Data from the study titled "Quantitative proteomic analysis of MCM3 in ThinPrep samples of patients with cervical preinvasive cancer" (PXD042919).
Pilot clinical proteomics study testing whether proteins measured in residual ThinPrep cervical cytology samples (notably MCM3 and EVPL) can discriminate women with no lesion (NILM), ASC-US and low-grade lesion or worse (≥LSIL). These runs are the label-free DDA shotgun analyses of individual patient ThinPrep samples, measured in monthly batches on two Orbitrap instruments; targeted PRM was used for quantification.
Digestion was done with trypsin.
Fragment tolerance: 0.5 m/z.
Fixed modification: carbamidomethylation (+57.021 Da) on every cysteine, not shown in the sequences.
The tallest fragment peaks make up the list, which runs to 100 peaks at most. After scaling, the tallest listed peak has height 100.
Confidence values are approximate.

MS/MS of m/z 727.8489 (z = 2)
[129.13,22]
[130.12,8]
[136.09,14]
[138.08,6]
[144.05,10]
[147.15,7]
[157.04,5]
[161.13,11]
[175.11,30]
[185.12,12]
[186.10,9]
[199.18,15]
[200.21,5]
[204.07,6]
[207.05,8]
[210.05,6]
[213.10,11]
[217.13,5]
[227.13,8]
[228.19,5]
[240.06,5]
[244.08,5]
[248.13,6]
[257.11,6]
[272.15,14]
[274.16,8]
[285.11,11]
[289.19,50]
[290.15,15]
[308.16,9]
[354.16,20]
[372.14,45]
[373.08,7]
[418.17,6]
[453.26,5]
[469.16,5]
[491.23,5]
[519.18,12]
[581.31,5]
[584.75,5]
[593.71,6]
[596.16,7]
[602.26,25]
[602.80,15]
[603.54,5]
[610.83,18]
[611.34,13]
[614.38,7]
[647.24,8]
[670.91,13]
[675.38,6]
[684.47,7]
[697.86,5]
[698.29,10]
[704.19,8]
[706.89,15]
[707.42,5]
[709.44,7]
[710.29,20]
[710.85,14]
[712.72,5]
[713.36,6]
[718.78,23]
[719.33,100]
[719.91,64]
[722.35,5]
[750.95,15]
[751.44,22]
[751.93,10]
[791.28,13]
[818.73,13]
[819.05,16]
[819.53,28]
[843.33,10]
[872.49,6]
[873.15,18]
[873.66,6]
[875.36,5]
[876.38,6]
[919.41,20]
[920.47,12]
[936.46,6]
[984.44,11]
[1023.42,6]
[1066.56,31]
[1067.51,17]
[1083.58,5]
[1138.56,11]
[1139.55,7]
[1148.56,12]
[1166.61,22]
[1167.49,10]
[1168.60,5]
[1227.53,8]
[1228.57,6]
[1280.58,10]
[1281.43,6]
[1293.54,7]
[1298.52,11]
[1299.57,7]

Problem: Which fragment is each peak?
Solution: y1+ = 175.11; y2+ = 289.19; y3+ = 418.17; y7+ = 936.46; y8+ = 1083.58; y9++ = 610.83; y10++ = 684.47; b3+ = 372.14; b4+ = 519.18; b5+ = 647.24; b9+ = 1166.61; b10+ = 1280.58; y1-H2O+ = 157.04; y2-NH3+ = 272.15; y7-NH3+ = 919.41; y8-NH3+ = 1066.56; b2-H2O+ = 217.13; b3-H2O+ = 354.16; b9-H2O+ = 1148.56; a2+ = 207.05; a4+ = 491.23; parent-H2O++ = 719.33; b3+ isotope = 373.08; y7-NH3+ isotope = 920.47; y8-NH3+ isotope = 1067.51; b9+ isotope = 1167.49; b10+ isotope = 1281.43

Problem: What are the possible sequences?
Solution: SFHFQSFRENR
Est. probability: 99%
Runners-up: nothing close

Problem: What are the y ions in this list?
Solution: y1, y2, y3, y7, y8, y9 and y10.

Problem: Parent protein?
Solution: Ankyrin-1 (ANK1, P16157), residues 1312 to 1322.